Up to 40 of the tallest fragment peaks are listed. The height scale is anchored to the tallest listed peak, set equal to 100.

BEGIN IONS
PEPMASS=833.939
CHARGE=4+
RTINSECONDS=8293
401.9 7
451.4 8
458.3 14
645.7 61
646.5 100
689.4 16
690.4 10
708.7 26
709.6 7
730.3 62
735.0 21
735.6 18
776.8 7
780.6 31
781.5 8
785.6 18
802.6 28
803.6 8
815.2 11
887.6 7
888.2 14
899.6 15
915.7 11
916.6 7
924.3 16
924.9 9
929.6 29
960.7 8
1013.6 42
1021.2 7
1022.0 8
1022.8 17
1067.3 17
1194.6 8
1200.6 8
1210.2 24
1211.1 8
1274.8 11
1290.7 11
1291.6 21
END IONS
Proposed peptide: [+304.2071]-EALAIIGDINTATVSTPAPPPVDDSWLQH
Reliability: 0.90
Alternative assignments: none
PTMs: a TMTpro tag on the N-terminus; Chemical formula: C143[13C]7H235N35[15N]2O48; Calculated mass: 3331.7261 Da; Bonds covered: 10 of 28; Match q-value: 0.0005; Specificity: one end was not made by the enzyme; Order not fixed by the main ion series: E1-A4, G7-I9, N10-T11, T13-S15, P17-A18, P19-D23, D24-H29
Peak identities: b5^2 = 401.9, b6^2 = 458.3, y11^2 = 645.7, b4 = 689.4, b11^2 = 708.7, y13^2 = 730.3, y14^2 = 780.6, y6 or b5-17 = 785.6, b5 = 802.6, b5 isotope = 803.6, y15-18^2 = 815.2, b15^2 = 887.6, b6 = 915.7, b6 isotope = 916.6, y17^2 = 924.3, b18^2 = 1022.0, y20^2 = 1067.3, y23-18^2 or b9 = 1200.6, b23^2 = 1274.8, y11 = 1290.7

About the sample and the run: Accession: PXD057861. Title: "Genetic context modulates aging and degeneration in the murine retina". Source organism: Mus musculus. Sample conditions: material: retina; mixed conditions: nine mouse strains at 4, 12 and 18 months, both sexes, plus pooled carrier channel. enzyme=trypsin. Instrument = Orbitrap Eclipse; fragmentation = CID. Expect fragment mass errors of up to 0.5 m/z.